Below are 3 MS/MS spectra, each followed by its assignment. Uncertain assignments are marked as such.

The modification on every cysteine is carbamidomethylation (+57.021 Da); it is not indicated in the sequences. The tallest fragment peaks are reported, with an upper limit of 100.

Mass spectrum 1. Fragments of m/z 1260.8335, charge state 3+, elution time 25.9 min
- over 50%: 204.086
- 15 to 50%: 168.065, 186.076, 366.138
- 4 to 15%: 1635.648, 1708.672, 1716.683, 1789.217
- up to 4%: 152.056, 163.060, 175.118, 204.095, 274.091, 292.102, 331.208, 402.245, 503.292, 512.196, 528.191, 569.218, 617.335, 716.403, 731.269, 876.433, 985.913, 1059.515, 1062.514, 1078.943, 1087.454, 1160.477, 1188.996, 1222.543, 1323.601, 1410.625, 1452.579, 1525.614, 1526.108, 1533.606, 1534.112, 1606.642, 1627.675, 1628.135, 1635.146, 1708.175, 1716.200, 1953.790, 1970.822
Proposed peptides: unknown

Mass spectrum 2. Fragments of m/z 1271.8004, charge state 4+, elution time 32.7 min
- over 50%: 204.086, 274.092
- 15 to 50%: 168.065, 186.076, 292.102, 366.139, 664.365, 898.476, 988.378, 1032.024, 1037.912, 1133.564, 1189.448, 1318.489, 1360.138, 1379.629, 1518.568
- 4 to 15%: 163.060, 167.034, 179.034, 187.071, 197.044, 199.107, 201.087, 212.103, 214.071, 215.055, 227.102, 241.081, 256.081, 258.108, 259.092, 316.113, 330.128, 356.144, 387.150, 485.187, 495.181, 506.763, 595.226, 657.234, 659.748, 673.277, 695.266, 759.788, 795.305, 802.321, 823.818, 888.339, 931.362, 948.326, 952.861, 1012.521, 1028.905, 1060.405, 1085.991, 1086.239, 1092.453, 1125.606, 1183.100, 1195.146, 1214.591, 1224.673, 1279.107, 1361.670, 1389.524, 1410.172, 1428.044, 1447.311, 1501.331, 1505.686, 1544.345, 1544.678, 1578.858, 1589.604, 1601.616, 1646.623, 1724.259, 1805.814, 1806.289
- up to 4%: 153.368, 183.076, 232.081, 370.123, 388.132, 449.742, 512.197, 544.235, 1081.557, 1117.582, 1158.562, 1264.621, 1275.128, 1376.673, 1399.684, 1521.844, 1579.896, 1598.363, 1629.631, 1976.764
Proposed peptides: unknown

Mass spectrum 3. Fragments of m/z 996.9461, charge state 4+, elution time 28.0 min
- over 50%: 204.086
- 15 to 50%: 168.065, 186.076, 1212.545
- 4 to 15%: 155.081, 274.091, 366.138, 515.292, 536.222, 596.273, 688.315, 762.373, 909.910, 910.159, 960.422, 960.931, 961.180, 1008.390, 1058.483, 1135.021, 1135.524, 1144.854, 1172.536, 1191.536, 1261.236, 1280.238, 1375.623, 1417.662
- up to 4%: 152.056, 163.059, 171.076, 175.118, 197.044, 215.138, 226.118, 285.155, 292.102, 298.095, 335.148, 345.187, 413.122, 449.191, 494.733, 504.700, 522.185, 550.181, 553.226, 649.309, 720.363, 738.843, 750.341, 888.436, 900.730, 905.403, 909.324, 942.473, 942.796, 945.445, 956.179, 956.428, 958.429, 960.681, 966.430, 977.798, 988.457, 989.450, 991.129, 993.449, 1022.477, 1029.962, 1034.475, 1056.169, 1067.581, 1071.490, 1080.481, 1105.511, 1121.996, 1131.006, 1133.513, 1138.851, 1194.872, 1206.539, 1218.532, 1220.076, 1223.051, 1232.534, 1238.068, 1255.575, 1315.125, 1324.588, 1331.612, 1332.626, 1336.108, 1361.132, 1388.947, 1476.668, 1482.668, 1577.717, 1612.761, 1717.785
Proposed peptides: no confident match

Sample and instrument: For digestion, trypsin was used. Fragmentation method: HCD.